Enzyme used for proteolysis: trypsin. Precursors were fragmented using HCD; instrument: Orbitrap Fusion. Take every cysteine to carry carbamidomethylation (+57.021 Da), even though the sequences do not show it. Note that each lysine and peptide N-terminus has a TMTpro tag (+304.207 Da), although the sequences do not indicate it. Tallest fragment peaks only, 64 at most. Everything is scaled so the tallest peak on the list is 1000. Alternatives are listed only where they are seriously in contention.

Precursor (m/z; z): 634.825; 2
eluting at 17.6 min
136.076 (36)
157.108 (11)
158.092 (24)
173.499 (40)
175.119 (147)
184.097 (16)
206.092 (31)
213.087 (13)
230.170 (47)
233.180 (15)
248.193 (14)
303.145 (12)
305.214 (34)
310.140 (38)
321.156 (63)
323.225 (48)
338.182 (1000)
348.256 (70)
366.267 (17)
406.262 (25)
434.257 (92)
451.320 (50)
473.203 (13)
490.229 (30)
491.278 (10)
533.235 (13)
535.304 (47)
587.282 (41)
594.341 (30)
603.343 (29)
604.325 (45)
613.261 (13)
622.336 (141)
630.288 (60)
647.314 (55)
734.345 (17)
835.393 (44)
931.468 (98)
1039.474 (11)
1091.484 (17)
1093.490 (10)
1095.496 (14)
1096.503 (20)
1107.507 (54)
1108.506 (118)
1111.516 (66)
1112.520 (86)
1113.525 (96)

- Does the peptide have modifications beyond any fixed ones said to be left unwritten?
  No, none to report.

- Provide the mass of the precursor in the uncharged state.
  By the relation M = (m/z − 1.00728) × 2, M is 1267.635 Da.

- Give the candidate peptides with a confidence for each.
  ETSPPDYR - probable

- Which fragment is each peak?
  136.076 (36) imm Y
157.108 (11) y1-H2O
158.092 (24) y1-NH3
173.499 (40) none
175.119 (147) y1
184.097 (16) none
206.092 (31) none
213.087 (13) internal-PD
230.170 (47) none
233.180 (15) none
248.193 (14) none
303.145 (12) none
305.214 (34) whole tag
310.140 (38) internal-PPD
321.156 (63) y2-NH3
323.225 (48) none
338.182 (1000) y2
348.256 (70) none
366.267 (17) none
406.262 (25) a1
434.257 (92) b1
451.320 (50) none
473.203 (13) internal-PPDY
490.229 (30) none
491.278 (10) none
533.235 (13) y4-NH3
535.304 (47) b2
587.282 (41) none
594.341 (30) a3
603.343 (29) none
604.325 (45) b3-H2O
613.261 (13) none
622.336 (141) b3
630.288 (60) y5-NH3
647.314 (55) y5
734.345 (17) y6
835.393 (44) y7
931.468 (98) b6
1039.474 (11) none
1091.484 (17) none
1093.490 (10) none
1095.496 (14) none
1096.503 (20) none
1107.507 (54) none
1108.506 (118) none
1111.516 (66) none
1112.520 (86) none
1113.525 (96) none

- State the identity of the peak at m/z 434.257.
  At m/z 434.257: b1, corresponding to the first residue (E), charge 1+.

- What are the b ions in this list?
  b1, b2, b3 and b6.